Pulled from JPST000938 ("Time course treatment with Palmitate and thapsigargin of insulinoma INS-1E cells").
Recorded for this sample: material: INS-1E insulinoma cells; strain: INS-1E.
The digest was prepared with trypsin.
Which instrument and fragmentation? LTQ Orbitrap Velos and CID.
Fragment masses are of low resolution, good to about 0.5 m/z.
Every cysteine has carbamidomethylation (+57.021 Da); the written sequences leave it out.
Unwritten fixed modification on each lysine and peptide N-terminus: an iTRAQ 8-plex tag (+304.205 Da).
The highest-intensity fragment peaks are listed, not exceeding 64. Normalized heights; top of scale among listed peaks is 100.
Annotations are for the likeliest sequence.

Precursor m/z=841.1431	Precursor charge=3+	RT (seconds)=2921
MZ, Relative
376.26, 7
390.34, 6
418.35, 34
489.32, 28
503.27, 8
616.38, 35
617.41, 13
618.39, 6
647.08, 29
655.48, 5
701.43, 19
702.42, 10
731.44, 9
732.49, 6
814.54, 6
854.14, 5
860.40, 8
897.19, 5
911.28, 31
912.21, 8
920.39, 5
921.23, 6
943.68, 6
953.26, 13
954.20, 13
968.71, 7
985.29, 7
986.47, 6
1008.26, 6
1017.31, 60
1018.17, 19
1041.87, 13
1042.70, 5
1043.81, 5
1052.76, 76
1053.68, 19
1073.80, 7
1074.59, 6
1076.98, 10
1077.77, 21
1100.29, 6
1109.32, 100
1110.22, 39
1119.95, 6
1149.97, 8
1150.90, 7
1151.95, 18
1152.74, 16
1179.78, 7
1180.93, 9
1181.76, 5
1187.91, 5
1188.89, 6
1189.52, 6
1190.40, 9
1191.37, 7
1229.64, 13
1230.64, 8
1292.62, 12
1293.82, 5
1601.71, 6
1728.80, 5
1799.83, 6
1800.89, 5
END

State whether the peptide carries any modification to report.
Modifications to report: none.

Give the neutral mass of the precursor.
2520.407 Da, from (m/z − 1.00728) × 3.

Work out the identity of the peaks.
y5+ 503.27 | y6+ 616.38 | y7+ 731.44 | y8+ 860.40 | y9+ 1292.62 | y9++ 647.08 | y14++ 911.28 | y16++ 1017.31 | y17++ 1052.76 | b1+ 418.35 | b2+ 489.32 | b4+ 701.43 | b5+ 814.54 | b9+ 1229.64 | b12++ 953.26 | a1+ 390.34 | y6+ iso1 617.41 | b4+ iso1 702.42 | b9+ iso1 1230.64

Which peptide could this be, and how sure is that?
IAPDLTAQDKEDIASVAR
Est. probability: 99%